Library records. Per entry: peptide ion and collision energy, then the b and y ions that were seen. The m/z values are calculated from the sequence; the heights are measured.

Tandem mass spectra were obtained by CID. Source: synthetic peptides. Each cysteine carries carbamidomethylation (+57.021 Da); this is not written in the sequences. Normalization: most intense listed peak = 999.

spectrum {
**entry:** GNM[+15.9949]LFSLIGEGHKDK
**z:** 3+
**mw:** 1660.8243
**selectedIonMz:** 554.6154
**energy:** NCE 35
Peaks
m/z 172.072 I 31 [b2], m/z 195.621 I 1 [y3++]
m/z 262.140 I 12 [y2], m/z 292.661 I 10 [y5++]
m/z 319.107 I 110 [b3], m/z 357.182 I 4 [y6++]
m/z 385.693 I 49 [y7++], m/z 390.235 I 14 [y3]
m/z 432.191 I 49 [b4], m/z 442.235 I 29 [y8++]
m/z 498.777 I 38 [y9++], m/z 542.293 I 248 [y10++]
m/z 579.260 I 20 [b5], m/z 584.315 I 18 [y5]
m/z 615.828 I 999 [y11++], m/z 666.292 I 38 [b6]
m/z 672.370 I 784 [y12++], m/z 700.853 I 17 [b13++]
m/z 713.358 I 7 [y6], m/z 745.887 I 828 [y13++]
m/z 758.367 I 78 [b14++], m/z 770.379 I 13 [y7]
m/z 779.376 I 45 [b7], m/z 802.909 I 5 [y14++]
m/z 883.463 I 6 [y8], m/z 892.460 I 2 [b8]
m/z 949.481 I 2 [b9], m/z 996.547 I 2 [y9]
m/z 1083.579 I 2 [y10], m/z 1230.648 I 1 [y11]
}

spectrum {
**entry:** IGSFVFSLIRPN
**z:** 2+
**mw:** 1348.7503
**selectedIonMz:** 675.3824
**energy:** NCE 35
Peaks
m/z 230.114 I 236 [y2], m/z 258.145 I 20 [b3]
m/z 350.211 I 2 [y6++], m/z 386.215 I 542 [y3]
m/z 405.213 I 40 [b4], m/z 423.745 I 5 [y7++]
m/z 473.279 I 8 [y8++], m/z 499.299 I 495 [y4]
m/z 504.282 I 265 [b5], m/z 546.814 I 77 [y9++]
m/z 560.829 I 430 [b10++], m/z 590.330 I 15 [y10++]
m/z 609.356 I 56 [b11++], m/z 612.383 I 211 [y5]
m/z 651.350 I 142 [b6], m/z 699.415 I 470 [y6]
m/z 738.382 I 49 [b7], m/z 846.483 I 999 [y7]
m/z 851.466 I 187 [b8], m/z 945.552 I 241 [y8]
m/z 964.550 I 238 [b9], m/z 1092.620 I 48 [y9]
m/z 1120.651 I 864 [b10], m/z 1179.652 I 25 [y10]
m/z 1217.704 I 4 [b11], m/z 1236.674 I 19 [y11]
}

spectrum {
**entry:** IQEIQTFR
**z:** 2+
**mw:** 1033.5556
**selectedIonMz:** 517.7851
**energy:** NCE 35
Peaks
m/z 175.119 I 52 [y1], m/z 242.150 I 284 [b2]
m/z 276.150 I 3 [y4++], m/z 322.187 I 42 [y2]
m/z 332.692 I 10 [y5++], m/z 371.193 I 161 [b3]
m/z 397.214 I 4 [y6++], m/z 423.235 I 121 [y3]
m/z 461.243 I 156 [y7++], m/z 484.277 I 104 [b4]
m/z 551.294 I 178 [y4], m/z 612.335 I 45 [b5]
m/z 664.378 I 231 [y5], m/z 713.383 I 24 [b6]
m/z 793.420 I 999 [y6], m/z 860.451 I 19 [b7]
m/z 921.479 I 30 [y7]
}

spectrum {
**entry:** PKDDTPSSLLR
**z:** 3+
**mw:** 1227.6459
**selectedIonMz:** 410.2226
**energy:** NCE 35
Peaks
m/z 144.605 I 1 [y2++], m/z 171.095 I 5 [b3++]
m/z 175.119 I 29 [y1], m/z 201.147 I 22 [y3++]
m/z 226.155 I 34 [b2], m/z 228.608 I 45 [b4++]
m/z 244.663 I 39 [y4++], m/z 279.132 I 171 [b5++]
m/z 288.179 I 203 [y5++], m/z 288.203 I 203 [y2]
m/z 327.658 I 345 [b6++], m/z 336.706 I 999 [y6++]
m/z 341.182 I 24 [b3], m/z 371.174 I 229 [b7++]
m/z 401.287 I 181 [y3], m/z 414.690 I 17 [b8++]
m/z 444.743 I 4 [y8++], m/z 456.209 I 157 [b4]
m/z 471.232 I 78 [b9++], m/z 488.319 I 434 [y4]
m/z 502.256 I 16 [y9++], m/z 527.774 I 13 [b10++]
m/z 557.257 I 544 [b5], m/z 566.304 I 29 [y10++]
m/z 575.351 I 315 [y5], m/z 654.309 I 111 [b6]
m/z 672.404 I 136 [y6], m/z 741.341 I 21 [b7]
m/z 773.452 I 11 [y7], m/z 828.373 I 10 [b8]
m/z 888.479 I 1 [y8], m/z 941.457 I 3 [b9]
m/z 1003.505 I 1 [y9]
}

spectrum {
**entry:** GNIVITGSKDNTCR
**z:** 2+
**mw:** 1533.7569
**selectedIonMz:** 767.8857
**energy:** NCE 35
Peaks
m/z 285.156 I 240 [b3], m/z 335.150 I 23 [y2]
m/z 384.224 I 154 [b4], m/z 436.197 I 32 [y3]
m/z 469.211 I 71 [y8++], m/z 493.269 I 49 [b10++]
m/z 497.308 I 87 [b5], m/z 519.735 I 119 [y9++]
m/z 550.240 I 330 [y4], m/z 550.291 I 330 [b11++]
m/z 576.277 I 234 [y10++], m/z 598.356 I 74 [b6]
m/z 625.812 I 432 [y11++], m/z 655.377 I 48 [b7]
m/z 665.267 I 269 [y5], m/z 680.830 I 16 [b13++]
m/z 682.354 I 189 [y12++], m/z 739.375 I 90 [y13++]
m/z 742.409 I 50 [b8], m/z 793.362 I 130 [y6]
m/z 870.504 I 15 [b9], m/z 880.394 I 187 [y7]
m/z 937.416 I 659 [y8], m/z 985.531 I 181 [b10]
m/z 1038.463 I 999 [y9], m/z 1099.574 I 24 [b11]
m/z 1151.547 I 632 [y10], m/z 1200.622 I 16 [b12]
m/z 1250.616 I 122 [y11], m/z 1360.653 I 21 [b13]
m/z 1363.700 I 6 [y12]
}

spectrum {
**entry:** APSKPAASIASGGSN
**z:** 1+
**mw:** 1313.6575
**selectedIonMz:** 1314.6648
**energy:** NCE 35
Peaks
m/z 492.205 I 62 [y6], m/z 552.314 I 101 [b6]
m/z 605.289 I 75 [y7], m/z 623.351 I 150 [b7]
m/z 692.321 I 64 [y8], m/z 710.383 I 125 [b8]
m/z 763.358 I 85 [y9], m/z 823.467 I 386 [b9]
m/z 894.504 I 400 [b10], m/z 931.448 I 595 [y11]
m/z 981.536 I 363 [b11], m/z 1038.558 I 248 [b12]
m/z 1059.543 I 612 [y12], m/z 1095.579 I 296 [b13]
m/z 1146.575 I 999 [y13], m/z 1182.611 I 552 [b14]
m/z 1243.628 I 179 [y14]
}

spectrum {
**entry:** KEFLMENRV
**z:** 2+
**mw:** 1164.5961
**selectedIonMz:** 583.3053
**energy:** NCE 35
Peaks
m/z 258.145 I 136 [b2], m/z 259.140 I 19 [y4++]
m/z 274.187 I 16 [y2], m/z 325.173 I 6 [b5++]
m/z 381.202 I 4 [y6++], m/z 388.230 I 549 [y3]
m/z 405.213 I 103 [b3], m/z 454.737 I 25 [y7++]
m/z 517.273 I 420 [y4], m/z 518.297 I 256 [b4]
m/z 519.258 I 37 [y8++], m/z 524.766 I 351 [b8++]
m/z 648.313 I 732 [y5], m/z 649.338 I 282 [b5]
m/z 761.397 I 466 [y6], m/z 778.380 I 249 [b6]
m/z 892.423 I 14 [b7], m/z 908.466 I 999 [y7]
m/z 1037.508 I 819 [y8], m/z 1048.524 I 10 [b8]
}

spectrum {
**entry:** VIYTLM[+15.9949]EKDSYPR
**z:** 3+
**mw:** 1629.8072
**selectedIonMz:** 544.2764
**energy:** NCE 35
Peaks
m/z 175.119 I 1 [y1], m/z 213.160 I 59 [b2]
m/z 261.637 I 1 [y4++], m/z 272.172 I 2 [y2]
m/z 319.151 I 1 [y5++], m/z 376.223 I 6 [b3]
m/z 383.198 I 2 [y6++], m/z 435.235 I 3 [y3]
m/z 447.719 I 1 [y7++], m/z 477.271 I 4 [b4]
m/z 497.768 I 6 [b8++], m/z 521.237 I 11 [y8++]
m/z 522.267 I 10 [y4], m/z 555.281 I 3 [b9++]
m/z 577.779 I 23 [y9++], m/z 590.355 I 2 [b5]
m/z 598.797 I 3 [b10++], m/z 628.303 I 59 [y10++]
m/z 637.294 I 8 [y5], m/z 680.329 I 1 [b11++]
m/z 709.835 I 999 [y11++], m/z 737.390 I 2 [b6]
m/z 765.389 I 1 [y6], m/z 766.377 I 33 [y12++]
m/z 866.433 I 1 [b7], m/z 894.432 I 1 [y7]
m/z 994.528 I 1 [b8], m/z 1041.467 I 1 [y8]
m/z 1109.555 I 1 [b9]
}

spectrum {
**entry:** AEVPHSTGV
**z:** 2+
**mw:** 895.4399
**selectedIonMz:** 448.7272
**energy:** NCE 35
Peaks
m/z 175.108 I 33 [y2], m/z 201.087 I 634 [b2]
m/z 250.627 I 1 [y5++], m/z 267.637 I 1 [b5++]
m/z 276.155 I 10 [y3], m/z 299.153 I 12 [y6++]
m/z 300.155 I 276 [b3], m/z 348.687 I 334 [y7++]
m/z 361.677 I 4 [b7++], m/z 363.187 I 24 [y4]
m/z 390.188 I 40 [b8++], m/z 397.208 I 8 [b4]
m/z 413.209 I 39 [y8++], m/z 500.246 I 55 [y5]
m/z 534.267 I 37 [b5], m/z 597.299 I 999 [y6]
m/z 621.299 I 14 [b6], m/z 696.367 I 881 [y7]
m/z 722.347 I 62 [b7], m/z 779.368 I 72 [b8]
m/z 825.410 I 15 [y8]
}

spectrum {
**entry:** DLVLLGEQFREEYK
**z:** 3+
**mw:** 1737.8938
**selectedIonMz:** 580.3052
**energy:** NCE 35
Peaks
m/z 220.113 I 1 [y3++], m/z 229.118 I 266 [b2]
m/z 310.176 I 39 [y2], m/z 328.187 I 249 [b3]
m/z 436.219 I 15 [y6++], m/z 439.219 I 5 [y3]
m/z 441.271 I 123 [b4], m/z 500.248 I 20 [y7++]
m/z 554.355 I 244 [b5], m/z 564.770 I 72 [y8++]
m/z 568.261 I 16 [y4], m/z 586.327 I 2 [b10++]
m/z 593.280 I 579 [y9++], m/z 611.376 I 20 [b6]
m/z 649.822 I 346 [y10++], m/z 650.848 I 429 [b11++]
m/z 706.364 I 999 [y11++], m/z 715.370 I 13 [b12++]
m/z 724.362 I 3 [y5], m/z 740.419 I 10 [b7]
m/z 755.899 I 926 [y12++], m/z 796.901 I 6 [b13++]
m/z 868.477 I 4 [b8], m/z 871.431 I 2 [y6]
m/z 999.489 I 1 [y7], m/z 1015.546 I 2 [b9]
m/z 1171.647 I 1 [b10], m/z 1185.553 I 1 [y9]
m/z 1300.690 I 1 [b11], m/z 1411.722 I 1 [y11]
}

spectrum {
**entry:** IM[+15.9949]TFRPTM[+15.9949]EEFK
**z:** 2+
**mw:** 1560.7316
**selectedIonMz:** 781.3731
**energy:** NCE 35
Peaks
m/z 261.127 I 109 [b2], m/z 294.181 I 610 [y2]
m/z 362.174 I 61 [b3], m/z 423.224 I 255 [y3]
m/z 432.226 I 74 [b7++], m/z 449.205 I 48 [y7++]
m/z 509.243 I 190 [b4], m/z 527.255 I 368 [y8++]
m/z 552.266 I 184 [y4], m/z 570.265 I 159 [b9++]
m/z 651.313 I 379 [y10++], m/z 665.344 I 470 [b5]
m/z 699.302 I 375 [y5], m/z 708.320 I 662 [b11++]
m/z 724.831 I 456 [y11++], m/z 800.349 I 62 [y6]
m/z 863.444 I 173 [b7], m/z 897.402 I 289 [y7]
m/z 1010.480 I 261 [b8], m/z 1053.503 I 154 [y8]
m/z 1139.522 I 322 [b9], m/z 1200.572 I 86 [y9]
m/z 1268.565 I 999 [b10], m/z 1301.620 I 197 [y10]
m/z 1415.633 I 494 [b11], m/z 1448.655 I 20 [y11]
}

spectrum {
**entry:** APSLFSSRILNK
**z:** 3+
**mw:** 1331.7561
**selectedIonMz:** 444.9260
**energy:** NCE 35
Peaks
m/z 147.113 I 4 [y1], m/z 169.097 I 89 [b2]
m/z 244.166 I 2 [y4++], m/z 256.129 I 12 [b3]
m/z 261.156 I 5 [y2], m/z 322.216 I 7 [y5++]
m/z 365.732 I 8 [y6++], m/z 369.213 I 17 [b4]
m/z 374.240 I 7 [y3], m/z 409.248 I 47 [y7++]
m/z 423.727 I 13 [b8++], m/z 480.269 I 4 [b9++]
m/z 482.782 I 292 [y8++], m/z 487.324 I 8 [y4]
m/z 516.282 I 9 [b5], m/z 536.811 I 5 [b10++]
m/z 539.324 I 96 [y9++], m/z 582.840 I 999 [y10++]
m/z 593.833 I 7 [b11++], m/z 603.314 I 14 [b6]
m/z 631.367 I 171 [y11++], m/z 643.425 I 1 [y5]
m/z 690.346 I 1 [b7], m/z 730.457 I 1 [y6]
m/z 817.489 I 1 [y7], m/z 959.531 I 1 [b9]
m/z 964.557 I 1 [y8], m/z 1077.641 I 1 [y9]
}

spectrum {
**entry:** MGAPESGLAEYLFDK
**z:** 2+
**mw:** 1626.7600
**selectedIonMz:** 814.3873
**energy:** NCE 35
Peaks
m/z 260.106 I 15 [b3], m/z 262.140 I 10 [y2]
m/z 357.159 I 4 [b4], m/z 409.208 I 41 [y3]
m/z 443.221 I 2 [y7++], m/z 486.202 I 12 [b5]
m/z 522.292 I 35 [y4], m/z 528.274 I 4 [y9++]
m/z 573.234 I 14 [b6], m/z 630.255 I 8 [b7]
m/z 636.311 I 2 [y11++], m/z 684.838 I 999 [y12++]
m/z 685.356 I 999 [y5], m/z 720.356 I 144 [y13++]
m/z 743.339 I 41 [b8], m/z 748.867 I 11 [y14++]
m/z 814.376 I 1 [b9], m/z 814.398 I 1 [y6]
m/z 885.435 I 109 [y7], m/z 943.419 I 29 [b10]
m/z 998.519 I 30 [y8], m/z 1055.541 I 75 [y9]
m/z 1106.482 I 17 [b11], m/z 1142.573 I 99 [y10]
m/z 1219.566 I 25 [b12], m/z 1271.615 I 22 [y11]
m/z 1366.635 I 16 [b13], m/z 1368.668 I 93 [y12]
m/z 1439.705 I 3 [y13], m/z 1481.662 I 18 [b14]
m/z 1496.727 I 6 [y14]
}

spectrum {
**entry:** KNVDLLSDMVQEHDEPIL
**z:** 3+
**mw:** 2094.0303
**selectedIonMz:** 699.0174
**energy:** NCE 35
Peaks
m/z 229.124 I 14 [b4++], m/z 243.145 I 3 [b2]
m/z 245.186 I 7 [y2], m/z 342.208 I 108 [b6++]
m/z 342.214 I 108 [b3], m/z 342.239 I 108 [y3]
m/z 362.187 I 1 [y6++], m/z 443.237 I 6 [b8++]
m/z 457.241 I 3 [b4], m/z 471.281 I 7 [y4]
m/z 508.758 I 7 [b9++], m/z 540.272 I 9 [y9++]
m/z 558.292 I 17 [b10++], m/z 570.325 I 16 [b5]
m/z 586.308 I 20 [y5], m/z 605.792 I 11 [y10++]
m/z 622.321 I 27 [b11++], m/z 663.306 I 12 [y11++]
m/z 683.409 I 49 [b6], m/z 723.367 I 10 [y6]
m/z 755.372 I 14 [b13++], m/z 763.364 I 5 [y13++]
m/z 770.441 I 6 [b7], m/z 812.885 I 22 [b14++]
m/z 819.906 I 7 [y14++], m/z 852.410 I 17 [y7]
m/z 877.407 I 999 [b15++], m/z 877.419 I 999 [y15++]
m/z 885.468 I 10 [b8], m/z 925.933 I 148 [b16++]
m/z 926.953 I 98 [y16++], m/z 980.468 I 9 [y8]
m/z 982.475 I 812 [b17++], m/z 983.975 I 139 [y17++]
m/z 1016.508 I 6 [b9], m/z 1079.537 I 2 [y9]
m/z 1115.577 I 5 [b10], m/z 1210.577 I 2 [y10]
m/z 1243.635 I 1 [b11], m/z 1372.678 I 1 [b12]
m/z 1412.636 I 1 [y12], m/z 1509.737 I 1 [b13]
m/z 1525.720 I 1 [y13], m/z 1624.764 I 1 [b14]
m/z 1638.804 I 1 [y14], m/z 1753.806 I 1 [b15]
m/z 1753.831 I 1 [y15]
}